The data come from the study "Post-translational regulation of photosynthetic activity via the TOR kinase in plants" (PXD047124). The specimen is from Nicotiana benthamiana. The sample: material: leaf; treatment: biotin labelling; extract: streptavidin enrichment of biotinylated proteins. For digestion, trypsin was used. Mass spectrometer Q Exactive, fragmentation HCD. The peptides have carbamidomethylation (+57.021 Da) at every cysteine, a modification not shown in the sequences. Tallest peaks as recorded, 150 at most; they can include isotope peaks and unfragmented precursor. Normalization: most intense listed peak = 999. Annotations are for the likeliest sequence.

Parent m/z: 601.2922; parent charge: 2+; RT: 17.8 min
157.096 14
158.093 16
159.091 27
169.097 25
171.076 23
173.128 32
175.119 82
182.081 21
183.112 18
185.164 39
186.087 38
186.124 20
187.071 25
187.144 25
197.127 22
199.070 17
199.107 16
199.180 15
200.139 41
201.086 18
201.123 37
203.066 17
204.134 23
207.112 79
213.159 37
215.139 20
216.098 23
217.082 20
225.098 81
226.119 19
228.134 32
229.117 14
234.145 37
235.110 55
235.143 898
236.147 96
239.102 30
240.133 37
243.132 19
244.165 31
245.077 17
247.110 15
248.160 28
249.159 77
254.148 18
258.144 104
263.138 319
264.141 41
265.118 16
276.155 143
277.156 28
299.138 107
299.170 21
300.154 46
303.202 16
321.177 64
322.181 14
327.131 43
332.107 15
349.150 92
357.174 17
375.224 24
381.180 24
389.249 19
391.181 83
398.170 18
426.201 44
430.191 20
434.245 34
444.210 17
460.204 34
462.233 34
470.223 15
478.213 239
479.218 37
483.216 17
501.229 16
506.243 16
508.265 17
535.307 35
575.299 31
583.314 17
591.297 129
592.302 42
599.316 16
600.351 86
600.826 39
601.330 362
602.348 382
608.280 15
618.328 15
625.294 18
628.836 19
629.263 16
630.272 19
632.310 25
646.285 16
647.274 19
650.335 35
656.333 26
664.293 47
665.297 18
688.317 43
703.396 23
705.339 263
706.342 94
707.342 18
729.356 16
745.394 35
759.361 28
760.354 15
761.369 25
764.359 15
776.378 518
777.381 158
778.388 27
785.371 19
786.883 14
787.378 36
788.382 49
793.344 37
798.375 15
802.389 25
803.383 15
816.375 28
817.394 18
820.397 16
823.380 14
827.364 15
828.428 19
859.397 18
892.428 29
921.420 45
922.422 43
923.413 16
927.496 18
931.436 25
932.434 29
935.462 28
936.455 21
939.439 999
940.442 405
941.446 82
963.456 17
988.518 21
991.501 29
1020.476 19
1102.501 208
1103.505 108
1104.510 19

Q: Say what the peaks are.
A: 158.093 (internal AN-CO), 173.128 (internal LS-CO), 183.112 (internal LS-H2O), 186.087 (internal AN), 200.139 (internal NL-CO), 201.123 (internal LS), 203.066 (internal SN(+0.98)), 217.082 (internal N(+0.98)E-CO), 228.134 (internal NL), 235.143 (a2), 236.147 (a2 M+1), 245.077 (internal N(+0.98)E), 258.144 (y2-H2O), 263.138 (b2), 264.141 (b2 M+1), 276.155 (y2), 277.156 (y2 M+1), 299.138 (internal YY-CO), 299.170 (internal ANL), 327.131 (internal YY), 332.107 (internal SN(+0.98)E), 349.150 (internal YAN), 391.181 (y3), 398.170 (internal YYA), 426.201 (b3), 430.191 (internal NLSN(+0.98)), 460.204 (y4-H2O), 462.233 (internal YANL), 470.223 (y8 2+), 478.213 (y4), 479.218 (y4 M+1), 591.297 (y5), 592.302 (y5 M+1), 688.317 (y6-NH3), 705.339 (y6), 706.342 (y6 M+1), 707.342 (y6 M+2), 776.378 (y7), 777.381 (y7 M+1), 778.388 (y7 M+2), 921.420 (y8-H2O), 922.422 (y8-H2O M+1), 939.439 (y8), 940.442 (y8 M+1), 941.446 (y8 M+2), 1102.501 (y9), 1103.505 (y9 M+1), 1104.510 (y9 M+2)

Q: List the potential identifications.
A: VYYANLSN(+0.98)EK
Estimated confidence: confident

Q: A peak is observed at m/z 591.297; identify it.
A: The ion observed at m/z 591.297 is y5. It represents the last 5 residues (LSNEK), charge 1+.